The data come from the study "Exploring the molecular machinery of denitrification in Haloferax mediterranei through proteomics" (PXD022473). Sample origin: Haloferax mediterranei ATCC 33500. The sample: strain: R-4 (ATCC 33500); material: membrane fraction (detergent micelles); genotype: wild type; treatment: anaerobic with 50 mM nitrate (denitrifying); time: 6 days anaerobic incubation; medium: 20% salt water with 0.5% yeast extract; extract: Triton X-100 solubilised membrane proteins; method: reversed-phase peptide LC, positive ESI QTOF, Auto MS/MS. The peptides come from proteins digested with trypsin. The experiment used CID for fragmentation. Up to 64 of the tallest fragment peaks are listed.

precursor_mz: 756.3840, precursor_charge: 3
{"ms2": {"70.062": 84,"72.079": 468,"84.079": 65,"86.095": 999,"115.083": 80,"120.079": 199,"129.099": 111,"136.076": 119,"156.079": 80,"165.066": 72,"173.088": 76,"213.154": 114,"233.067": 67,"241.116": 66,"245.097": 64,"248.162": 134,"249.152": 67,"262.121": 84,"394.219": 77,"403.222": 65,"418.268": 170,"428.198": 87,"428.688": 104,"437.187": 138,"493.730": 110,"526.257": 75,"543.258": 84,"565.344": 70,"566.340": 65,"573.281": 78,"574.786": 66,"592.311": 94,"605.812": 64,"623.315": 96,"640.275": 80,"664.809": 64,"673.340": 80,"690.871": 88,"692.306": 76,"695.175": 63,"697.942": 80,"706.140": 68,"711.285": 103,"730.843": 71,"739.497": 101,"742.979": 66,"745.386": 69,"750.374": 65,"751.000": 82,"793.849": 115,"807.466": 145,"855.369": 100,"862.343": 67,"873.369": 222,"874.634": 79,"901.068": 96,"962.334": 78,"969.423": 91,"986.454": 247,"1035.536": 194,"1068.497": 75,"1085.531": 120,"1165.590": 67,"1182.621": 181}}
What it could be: {"ENHDITYIVFNNEIFGLTK": 0.90}
Chemical formula: C104H155N25O32
Share of listed intensity explained: 57%
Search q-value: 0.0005
Source protein: 2-ketoglutarate ferredoxin oxidoreductase subunit beta (porB, I3R4C0)
Protein positions: 122-140
Protein's organism: Haloferax mediterranei
Order not fixed by the main ion series: E1-Y7, E13-I14, G16-L17, T18-K19
Interpreted peaks: imm. V 72.079; imm. L/I 86.095; imm. F 120.079; imm. Y 136.076; y(2)+ 248.162; y(4)+ 418.268; b(7)++ 437.187; b(8)++ 493.730; b(9)++ 543.258; y(5)+ 565.344; b(11)-H2O++ 664.809; b(6)-H2O+ 692.306; b(12)++ 730.843; p-H2O+++ 750.374; y(7)+ 807.466; b(7)-H2O+ 855.369; b(7)+ 873.369; b(8)-NH3+ 969.423; b(8)+ 986.454; y(9)+ 1035.536; b(9)-NH3+ 1068.497; b(9)+ 1085.531; y(10)-NH3+ 1165.590; y(10)+ 1182.621